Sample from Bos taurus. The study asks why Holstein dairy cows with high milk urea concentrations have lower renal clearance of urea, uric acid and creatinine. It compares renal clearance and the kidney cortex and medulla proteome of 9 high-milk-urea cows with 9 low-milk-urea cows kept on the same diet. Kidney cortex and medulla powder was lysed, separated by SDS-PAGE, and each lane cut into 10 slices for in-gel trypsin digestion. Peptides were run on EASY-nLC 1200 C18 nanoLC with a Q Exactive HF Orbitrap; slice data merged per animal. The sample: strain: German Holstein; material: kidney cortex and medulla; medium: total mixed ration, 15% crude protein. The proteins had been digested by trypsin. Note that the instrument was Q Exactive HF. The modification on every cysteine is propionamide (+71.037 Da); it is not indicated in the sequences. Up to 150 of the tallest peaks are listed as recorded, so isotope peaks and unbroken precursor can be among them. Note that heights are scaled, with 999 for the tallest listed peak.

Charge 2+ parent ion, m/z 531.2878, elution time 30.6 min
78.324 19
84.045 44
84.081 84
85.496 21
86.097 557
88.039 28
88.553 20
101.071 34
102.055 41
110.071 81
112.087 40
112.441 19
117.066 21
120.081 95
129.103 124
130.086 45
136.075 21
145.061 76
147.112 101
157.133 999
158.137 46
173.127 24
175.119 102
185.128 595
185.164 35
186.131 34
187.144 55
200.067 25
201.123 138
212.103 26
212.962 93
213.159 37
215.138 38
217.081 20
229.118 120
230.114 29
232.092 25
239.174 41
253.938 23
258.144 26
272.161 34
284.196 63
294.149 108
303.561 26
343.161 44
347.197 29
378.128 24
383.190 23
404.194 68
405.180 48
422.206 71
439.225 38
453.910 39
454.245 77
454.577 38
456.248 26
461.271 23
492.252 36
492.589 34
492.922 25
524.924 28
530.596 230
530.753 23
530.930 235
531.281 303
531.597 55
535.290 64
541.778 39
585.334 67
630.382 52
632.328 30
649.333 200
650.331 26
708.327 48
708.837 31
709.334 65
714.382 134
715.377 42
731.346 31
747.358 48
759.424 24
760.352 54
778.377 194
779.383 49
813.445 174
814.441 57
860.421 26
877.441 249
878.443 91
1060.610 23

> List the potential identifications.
{"AIVENLQM[Oxidation]K": "almost certain, 99%"}

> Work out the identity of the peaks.
84.045 Imm-E-H2O, 84.081 Imm-K-NH3, 86.097 Imm-L/I, 101.071 Imm-Q, 102.055 Imm-E, 129.103 y1-H2O, 130.086 y1-NH3, 147.112 y1, 157.133 a2, 158.137 a2 13C, 185.128 b2, 185.164 internal IV-CO, 186.131 b2 13C, 201.123 internal VE-CO, 213.159 internal IV, 229.118 internal VE, 284.196 b3, 294.149 y2, 343.161 internal VEN, 404.194 y3-H2O, 405.180 y3-NH3, 422.206 y3, 439.225 y7(2+), 456.248 internal IVEN, 535.290 y4, 585.334 y5-CH4SO, 649.333 y5, 650.331 y5 13C, 714.382 y6-CH4SO, 778.377 y6, 779.383 y6 13C, 813.445 y7-CH4SO, 814.441 y7-CH4SO 13C, 860.421 y7-NH3, 877.441 y7, 878.443 y7 13C

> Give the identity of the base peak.
You are looking at a2 at m/z 157.133, which corresponds to the first 2 residues (AI), charge 1+, minus CO.

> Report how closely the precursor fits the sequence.
Calculated m/z 531.2866 implies an error of +2.2 ppm.

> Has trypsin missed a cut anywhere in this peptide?
Missed sites: 0.